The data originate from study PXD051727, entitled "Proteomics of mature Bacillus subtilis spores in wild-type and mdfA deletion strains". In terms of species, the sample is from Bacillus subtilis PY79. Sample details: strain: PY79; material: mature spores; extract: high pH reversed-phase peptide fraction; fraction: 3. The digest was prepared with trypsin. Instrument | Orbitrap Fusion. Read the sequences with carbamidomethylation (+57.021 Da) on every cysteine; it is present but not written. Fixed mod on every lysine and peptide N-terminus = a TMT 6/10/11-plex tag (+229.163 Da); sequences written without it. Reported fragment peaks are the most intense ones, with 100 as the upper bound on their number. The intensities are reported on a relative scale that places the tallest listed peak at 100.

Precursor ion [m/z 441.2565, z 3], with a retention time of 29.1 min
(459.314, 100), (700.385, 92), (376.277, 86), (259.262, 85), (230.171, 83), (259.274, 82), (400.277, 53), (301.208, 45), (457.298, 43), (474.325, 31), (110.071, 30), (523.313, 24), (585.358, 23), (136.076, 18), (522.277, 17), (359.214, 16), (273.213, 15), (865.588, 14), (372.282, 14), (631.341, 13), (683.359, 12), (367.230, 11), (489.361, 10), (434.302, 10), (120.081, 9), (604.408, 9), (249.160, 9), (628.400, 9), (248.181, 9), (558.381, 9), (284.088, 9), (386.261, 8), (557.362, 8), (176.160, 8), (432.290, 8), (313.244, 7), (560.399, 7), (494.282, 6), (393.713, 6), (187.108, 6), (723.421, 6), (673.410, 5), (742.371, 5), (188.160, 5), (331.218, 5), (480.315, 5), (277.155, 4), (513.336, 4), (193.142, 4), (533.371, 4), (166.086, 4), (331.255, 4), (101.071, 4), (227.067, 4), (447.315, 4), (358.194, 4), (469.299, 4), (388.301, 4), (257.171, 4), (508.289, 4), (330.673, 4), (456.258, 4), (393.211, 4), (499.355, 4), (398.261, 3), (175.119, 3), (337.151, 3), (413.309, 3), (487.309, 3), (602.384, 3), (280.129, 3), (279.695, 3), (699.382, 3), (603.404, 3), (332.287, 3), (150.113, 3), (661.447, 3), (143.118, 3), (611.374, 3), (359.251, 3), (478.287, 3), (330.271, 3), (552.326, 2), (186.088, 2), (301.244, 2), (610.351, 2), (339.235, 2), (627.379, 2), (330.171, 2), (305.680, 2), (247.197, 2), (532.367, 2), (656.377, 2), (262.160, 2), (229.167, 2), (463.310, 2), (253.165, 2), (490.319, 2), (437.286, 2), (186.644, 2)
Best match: AVGQDVM(ox)K
Estimated confidence: 0.99
Runners-up: none found
Modifications: oxidation on M7
Chemical formula: C51[13C]8H102N12[15N]2O17S
Monoisotopic mass: 1320.7477 Da
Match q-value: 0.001
Taxon: Bacillus subtilis
Residues whose order the peaks leave open: none
Fragment assignments: 101.07 = Q immonium | 230.17 = whole tag | 262.16 = y_2++ | 273.21 = a_1 | 301.21 = b_1 | 359.25 = y_1-NH3 | 372.28 = a_2 | 376.28 = y_1 | 400.28 = b_2 | 457.30 = b_3 | 459.31 = y_2-CH4SO | 523.31 = y_2 | 557.36 = a_4 | 558.38 = y_3-CH4SO | 585.36 = b_4 | 673.41 = y_4-CH4SO | 683.36 = b_5-NH3 | 700.39 = b_5